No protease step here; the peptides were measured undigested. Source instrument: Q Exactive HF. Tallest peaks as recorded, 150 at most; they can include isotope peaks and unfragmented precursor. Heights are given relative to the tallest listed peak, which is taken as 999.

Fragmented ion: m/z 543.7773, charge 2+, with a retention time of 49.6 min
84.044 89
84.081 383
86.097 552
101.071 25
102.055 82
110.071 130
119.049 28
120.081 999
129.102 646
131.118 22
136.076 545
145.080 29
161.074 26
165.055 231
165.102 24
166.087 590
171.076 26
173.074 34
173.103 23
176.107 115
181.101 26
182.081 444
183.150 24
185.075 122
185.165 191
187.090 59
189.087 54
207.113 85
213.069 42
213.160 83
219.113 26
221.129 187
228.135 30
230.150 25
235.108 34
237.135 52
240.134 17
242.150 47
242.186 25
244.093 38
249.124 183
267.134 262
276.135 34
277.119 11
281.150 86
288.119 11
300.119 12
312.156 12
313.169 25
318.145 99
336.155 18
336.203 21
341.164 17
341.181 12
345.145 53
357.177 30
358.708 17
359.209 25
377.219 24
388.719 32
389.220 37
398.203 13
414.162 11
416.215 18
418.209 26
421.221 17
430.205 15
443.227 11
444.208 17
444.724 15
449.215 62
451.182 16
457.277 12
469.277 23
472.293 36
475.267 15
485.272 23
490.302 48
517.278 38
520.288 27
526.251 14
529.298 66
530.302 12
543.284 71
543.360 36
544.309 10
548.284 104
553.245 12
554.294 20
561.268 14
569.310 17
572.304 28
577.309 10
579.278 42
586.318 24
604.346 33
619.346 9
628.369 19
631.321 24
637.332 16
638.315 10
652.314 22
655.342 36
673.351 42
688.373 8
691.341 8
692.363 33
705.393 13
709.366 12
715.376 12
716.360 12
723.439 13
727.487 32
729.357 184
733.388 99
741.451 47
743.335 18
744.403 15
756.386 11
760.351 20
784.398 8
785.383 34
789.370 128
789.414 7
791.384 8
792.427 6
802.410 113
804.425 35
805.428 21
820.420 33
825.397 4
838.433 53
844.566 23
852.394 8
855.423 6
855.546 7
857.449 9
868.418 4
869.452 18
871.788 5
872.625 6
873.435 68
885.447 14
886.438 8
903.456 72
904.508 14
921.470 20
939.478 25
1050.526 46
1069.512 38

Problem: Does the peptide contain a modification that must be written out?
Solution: Modifications to report: none.

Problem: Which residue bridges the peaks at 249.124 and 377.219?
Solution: Gap: 128.095 | Match: lysine (K) | Residue mass: 128.095

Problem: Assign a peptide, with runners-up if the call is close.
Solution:
- FTKLNESTF, almost certain

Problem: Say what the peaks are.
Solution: 84.04 E-H2O immonium, 84.08 K-NH3 immonium, 86.10 L/I immonium, 102.06 E immonium, 120.08 F immonium, 166.09 y1, 221.13 a2, 249.12 b2, 267.13 y2, 336.16 y3-H2O, 357.18 int LNE, 359.21 b3-H2O, 377.22 b3, 444.21 int LNES, 457.28 int TKLN, 472.29 b4-H2O, 485.27 int KLNE, 490.30 b4, 604.35 b5, 705.39 a6, 715.38 b6-H2O, 716.36 b6-NH3, 733.39 b6, 792.43 a7, 802.41 b7-H2O, 820.42 b7, 838.43 y7, 903.46 b8-H2O, 921.47 b8, 939.48 y8

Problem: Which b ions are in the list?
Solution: b2, b3, b4, b5, b6, b7 and b8.

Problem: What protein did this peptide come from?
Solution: DNA-dependent protein kinase catalytic subunit (PRKDC, P78527, Homo sapiens), residues 1855 to 1863.